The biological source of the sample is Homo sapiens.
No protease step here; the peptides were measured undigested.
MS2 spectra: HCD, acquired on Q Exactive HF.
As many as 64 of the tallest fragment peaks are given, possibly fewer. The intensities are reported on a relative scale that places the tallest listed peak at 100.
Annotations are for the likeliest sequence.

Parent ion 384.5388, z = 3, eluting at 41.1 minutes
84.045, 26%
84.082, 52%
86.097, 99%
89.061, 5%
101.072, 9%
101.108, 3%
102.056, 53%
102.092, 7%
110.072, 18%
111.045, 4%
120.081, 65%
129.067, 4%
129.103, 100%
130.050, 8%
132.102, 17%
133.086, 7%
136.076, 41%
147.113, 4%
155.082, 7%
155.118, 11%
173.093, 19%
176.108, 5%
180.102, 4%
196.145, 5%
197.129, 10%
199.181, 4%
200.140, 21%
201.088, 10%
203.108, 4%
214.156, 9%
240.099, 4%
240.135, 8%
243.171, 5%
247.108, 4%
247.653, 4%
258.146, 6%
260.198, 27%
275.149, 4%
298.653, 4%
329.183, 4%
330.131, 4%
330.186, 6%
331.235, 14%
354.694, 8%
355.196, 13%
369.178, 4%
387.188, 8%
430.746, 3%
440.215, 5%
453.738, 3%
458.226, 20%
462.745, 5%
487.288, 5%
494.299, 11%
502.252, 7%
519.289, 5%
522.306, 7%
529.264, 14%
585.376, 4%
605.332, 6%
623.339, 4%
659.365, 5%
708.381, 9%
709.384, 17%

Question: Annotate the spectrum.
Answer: imm. E-H2O (84.045), imm. K-NH3 (84.082), imm. L/I (86.097), a1 (101.108), imm. E (102.056), y1 (132.102), imm. Y (136.076), b2-H2O (240.135), y2-NH3 (243.171), y4(2+) (247.653), b2 (258.146), y2 (260.198), internal EEA (330.131), y3 (331.235), b3-H2O (369.178), b3 (387.188), b4-H2O (440.215), b4 (458.226), y4 (494.299), b5 (529.264), y5-H2O (605.332), y5 (623.339)

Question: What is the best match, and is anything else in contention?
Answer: KEEAAEYAKL (very high, 99%)